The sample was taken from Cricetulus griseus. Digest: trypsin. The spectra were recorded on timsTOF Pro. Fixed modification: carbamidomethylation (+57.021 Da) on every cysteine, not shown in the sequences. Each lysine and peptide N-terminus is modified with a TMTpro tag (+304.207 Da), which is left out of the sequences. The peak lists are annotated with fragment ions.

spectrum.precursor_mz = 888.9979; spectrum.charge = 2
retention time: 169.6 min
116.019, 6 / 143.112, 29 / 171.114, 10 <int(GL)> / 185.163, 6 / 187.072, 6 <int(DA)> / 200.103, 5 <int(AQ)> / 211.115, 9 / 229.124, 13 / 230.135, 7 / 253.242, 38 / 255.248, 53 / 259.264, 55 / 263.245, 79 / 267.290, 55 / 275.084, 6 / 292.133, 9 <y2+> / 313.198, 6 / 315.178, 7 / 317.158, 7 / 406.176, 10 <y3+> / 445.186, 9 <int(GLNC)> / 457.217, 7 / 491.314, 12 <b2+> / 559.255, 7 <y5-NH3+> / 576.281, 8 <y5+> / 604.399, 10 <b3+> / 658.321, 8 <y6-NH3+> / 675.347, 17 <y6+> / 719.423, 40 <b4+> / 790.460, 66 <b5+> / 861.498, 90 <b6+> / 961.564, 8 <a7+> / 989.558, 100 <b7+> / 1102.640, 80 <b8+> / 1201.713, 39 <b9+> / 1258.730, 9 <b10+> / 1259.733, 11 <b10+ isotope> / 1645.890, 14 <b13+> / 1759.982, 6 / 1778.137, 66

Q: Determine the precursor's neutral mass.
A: With 1.00728 as the proton mass, (m/z − 1.00728) × 2 = 1775.981 Da.

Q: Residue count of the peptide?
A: Length: 14 residues.

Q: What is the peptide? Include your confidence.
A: SVLDAAQIVGLNCL
Estimated probability: 0.99

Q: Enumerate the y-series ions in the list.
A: y2, y3, y5 and y6.